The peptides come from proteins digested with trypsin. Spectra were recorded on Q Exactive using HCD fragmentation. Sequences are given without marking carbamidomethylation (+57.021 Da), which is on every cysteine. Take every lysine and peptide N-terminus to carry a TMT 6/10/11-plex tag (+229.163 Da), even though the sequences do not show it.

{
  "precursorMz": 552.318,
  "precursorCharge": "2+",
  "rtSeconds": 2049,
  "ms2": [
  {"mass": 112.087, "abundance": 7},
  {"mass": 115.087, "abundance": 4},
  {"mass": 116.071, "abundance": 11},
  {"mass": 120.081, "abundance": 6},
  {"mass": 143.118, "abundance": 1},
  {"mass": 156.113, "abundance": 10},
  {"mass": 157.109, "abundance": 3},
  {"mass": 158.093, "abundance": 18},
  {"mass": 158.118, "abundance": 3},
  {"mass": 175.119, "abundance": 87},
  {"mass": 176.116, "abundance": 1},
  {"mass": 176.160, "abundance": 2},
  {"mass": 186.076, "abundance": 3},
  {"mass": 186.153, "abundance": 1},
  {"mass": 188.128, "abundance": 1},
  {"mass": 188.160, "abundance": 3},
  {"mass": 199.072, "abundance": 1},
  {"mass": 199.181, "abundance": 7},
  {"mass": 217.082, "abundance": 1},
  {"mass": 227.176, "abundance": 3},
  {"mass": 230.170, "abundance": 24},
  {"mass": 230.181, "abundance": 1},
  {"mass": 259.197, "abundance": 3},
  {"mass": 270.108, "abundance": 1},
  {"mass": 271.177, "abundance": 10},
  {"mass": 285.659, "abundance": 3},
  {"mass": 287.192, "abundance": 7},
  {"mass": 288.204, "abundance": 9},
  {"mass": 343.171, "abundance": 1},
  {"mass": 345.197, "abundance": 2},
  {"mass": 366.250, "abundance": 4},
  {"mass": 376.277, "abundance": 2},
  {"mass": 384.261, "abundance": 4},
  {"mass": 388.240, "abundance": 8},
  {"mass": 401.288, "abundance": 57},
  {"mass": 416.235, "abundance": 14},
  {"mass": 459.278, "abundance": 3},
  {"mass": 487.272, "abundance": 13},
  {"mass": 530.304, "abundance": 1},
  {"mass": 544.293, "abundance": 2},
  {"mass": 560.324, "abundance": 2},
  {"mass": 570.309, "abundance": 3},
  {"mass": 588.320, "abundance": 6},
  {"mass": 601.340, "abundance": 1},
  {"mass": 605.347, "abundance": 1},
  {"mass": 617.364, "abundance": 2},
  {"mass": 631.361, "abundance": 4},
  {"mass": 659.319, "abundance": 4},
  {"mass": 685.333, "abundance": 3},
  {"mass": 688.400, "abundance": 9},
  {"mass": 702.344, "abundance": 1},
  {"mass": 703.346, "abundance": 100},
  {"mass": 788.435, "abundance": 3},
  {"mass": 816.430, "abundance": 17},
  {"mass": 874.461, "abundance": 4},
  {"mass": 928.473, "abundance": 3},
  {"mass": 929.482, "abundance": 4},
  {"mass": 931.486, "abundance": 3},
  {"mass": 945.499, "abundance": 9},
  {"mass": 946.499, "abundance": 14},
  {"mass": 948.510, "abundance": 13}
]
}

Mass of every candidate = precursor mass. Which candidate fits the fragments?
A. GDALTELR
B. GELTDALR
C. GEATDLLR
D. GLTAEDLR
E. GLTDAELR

Answer: C

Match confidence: firm, 99%
Ion assignments:
175.119	y1
288.204	y2
401.288	y3
617.364	y5
688.400	y6
287.192	b1
416.235	b2
487.272	b3
588.320	b4
703.346	b5
816.430	b6
157.109	y1-H2O
158.093	y1-NH3
271.177	y2-NH3
384.261	y3-NH3
570.309	b4-H2O
685.333	b5-H2O
259.197	a1
388.240	a2
459.278	a3
560.324	a4
788.435	a6
199.072	int(TD-H2O)
199.181	int(LL-CO)
217.082	int(TD)
227.176	int(LL)
112.087	Imm-R-NH3
230.170	tag ion